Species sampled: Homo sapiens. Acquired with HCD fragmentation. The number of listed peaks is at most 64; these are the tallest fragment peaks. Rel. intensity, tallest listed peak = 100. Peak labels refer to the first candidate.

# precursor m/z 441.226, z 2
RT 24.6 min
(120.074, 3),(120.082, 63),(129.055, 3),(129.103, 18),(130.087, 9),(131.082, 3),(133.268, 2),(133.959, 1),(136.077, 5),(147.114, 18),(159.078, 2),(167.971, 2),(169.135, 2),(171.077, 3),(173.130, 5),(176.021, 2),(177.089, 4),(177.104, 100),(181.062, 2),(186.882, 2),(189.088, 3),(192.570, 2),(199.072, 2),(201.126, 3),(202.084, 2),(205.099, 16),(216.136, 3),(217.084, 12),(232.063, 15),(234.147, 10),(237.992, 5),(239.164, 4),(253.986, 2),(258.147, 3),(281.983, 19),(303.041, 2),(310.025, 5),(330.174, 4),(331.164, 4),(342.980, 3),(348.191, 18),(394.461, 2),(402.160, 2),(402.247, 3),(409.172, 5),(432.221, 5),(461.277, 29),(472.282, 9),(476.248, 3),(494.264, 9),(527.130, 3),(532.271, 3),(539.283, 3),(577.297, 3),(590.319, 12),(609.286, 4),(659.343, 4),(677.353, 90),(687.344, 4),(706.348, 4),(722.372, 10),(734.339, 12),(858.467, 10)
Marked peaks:
147.114  y1 +K
234.147  y2 +S
348.191  y3 +N
461.277  y4 +I
590.319  y5 +E
677.353  y6 +S
205.099  b2 +GF
129.103  y1-H2O
130.087  y1-NH3
216.136  y2-H2O
331.164  y3-NH3
659.343  y6-H2O
177.104  a2
432.221  prec-H2O 2+
189.088  int(SE-CO)
199.072  int(SE-H2O)
202.084  int(NS)
217.084  int(SE)
120.082  immonium F
Matches: {"GFSEINSK": 0.99}
Chemical formula: C38H60N10O14
Theoretical neutral mass: 880.4290 Da
Taxon: Homo sapiens
Precursor neutral mass: 880.437 Da